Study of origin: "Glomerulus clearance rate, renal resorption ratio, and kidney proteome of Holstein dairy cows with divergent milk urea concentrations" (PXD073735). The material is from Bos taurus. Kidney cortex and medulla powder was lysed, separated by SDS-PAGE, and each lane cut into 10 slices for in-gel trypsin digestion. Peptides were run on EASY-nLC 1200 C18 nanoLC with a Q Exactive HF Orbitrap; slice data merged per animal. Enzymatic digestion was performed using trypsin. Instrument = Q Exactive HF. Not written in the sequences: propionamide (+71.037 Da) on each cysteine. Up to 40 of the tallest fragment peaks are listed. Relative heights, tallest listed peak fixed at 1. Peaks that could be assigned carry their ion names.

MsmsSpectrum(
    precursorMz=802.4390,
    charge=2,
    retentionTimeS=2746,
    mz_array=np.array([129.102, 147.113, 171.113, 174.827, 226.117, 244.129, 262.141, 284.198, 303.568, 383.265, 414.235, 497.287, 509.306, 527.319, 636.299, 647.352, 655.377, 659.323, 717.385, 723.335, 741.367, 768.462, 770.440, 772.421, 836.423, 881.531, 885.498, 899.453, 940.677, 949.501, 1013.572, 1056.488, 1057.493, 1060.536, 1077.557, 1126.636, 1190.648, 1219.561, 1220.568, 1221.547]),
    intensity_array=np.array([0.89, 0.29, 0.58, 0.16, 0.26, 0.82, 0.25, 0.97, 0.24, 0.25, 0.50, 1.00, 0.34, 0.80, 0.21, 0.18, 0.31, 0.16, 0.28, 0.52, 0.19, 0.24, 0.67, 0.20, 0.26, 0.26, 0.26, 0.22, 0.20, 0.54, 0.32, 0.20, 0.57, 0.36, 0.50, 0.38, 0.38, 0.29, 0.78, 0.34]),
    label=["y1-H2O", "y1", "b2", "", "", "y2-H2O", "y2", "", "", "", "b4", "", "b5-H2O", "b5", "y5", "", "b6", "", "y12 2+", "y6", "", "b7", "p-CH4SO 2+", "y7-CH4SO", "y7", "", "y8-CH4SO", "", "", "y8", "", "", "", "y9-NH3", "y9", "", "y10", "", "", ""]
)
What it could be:
  VADKIQLISNM[+15.9949]LDK - 99%
Mods: oxidation on M11
Monoisotopic mass: 1602.8651 Da
Precursor mass error: -1.0 ppm
Share of listed intensity explained: 57%
Bonds covered: 9 of 13
Apparently also in the isolation window: VALVYGQMNEPPGAR, 2+, precursor 801.41. Ions: 284.198 [b3], 383.265 [b4], 497.287 [y5], 1056.488 [y10]